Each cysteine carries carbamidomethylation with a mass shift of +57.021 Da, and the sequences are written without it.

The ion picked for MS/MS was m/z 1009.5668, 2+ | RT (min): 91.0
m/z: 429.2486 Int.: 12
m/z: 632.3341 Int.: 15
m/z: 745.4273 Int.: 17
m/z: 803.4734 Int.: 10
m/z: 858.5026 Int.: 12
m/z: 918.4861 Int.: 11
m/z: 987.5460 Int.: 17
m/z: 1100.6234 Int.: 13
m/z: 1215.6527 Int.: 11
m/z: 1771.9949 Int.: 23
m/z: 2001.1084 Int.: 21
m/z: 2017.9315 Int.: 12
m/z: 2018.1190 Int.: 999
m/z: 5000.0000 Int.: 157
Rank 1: FVSLLDKDIEILTQEVR, 0.90
Formula: C91H152N22O29 | Theoretical neutral mass: 2017.1096 Da | From protein: AAA+ ATPase domain-containing protein (EDS130_LOCUS13316, A0A814K4U0) | Precursor neutral mass: 2017.119 Da
Fragment matches:
m/z: 429.2486 Int.: 12 (b4-18)
m/z: 632.3341 Int.: 15 (y5)
m/z: 745.4273 Int.: 17 (y6)
m/z: 803.4734 Int.: 10 (b7)
m/z: 858.5026 Int.: 12 (y7)
m/z: 918.4861 Int.: 11 (b8)
m/z: 987.5460 Int.: 17 (y8)
m/z: 1100.6234 Int.: 13 (y9)
m/z: 1215.6527 Int.: 11 (y10)
m/z: 1771.9949 Int.: 23 (y15)
m/z: 2001.1084 Int.: 21 (?)
m/z: 2017.9315 Int.: 12 (?)
m/z: 2018.1190 Int.: 999 (p)
m/z: 5000.0000 Int.: 157 (?)

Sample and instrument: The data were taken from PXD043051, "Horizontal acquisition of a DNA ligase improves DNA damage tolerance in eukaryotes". The sample was taken from Adineta vaga. Experimental condition: material: whole animal soluble protein extract. The enzyme used for digestion was trypsin. The mass spectrometer used for acquisition was timsTOF Pro.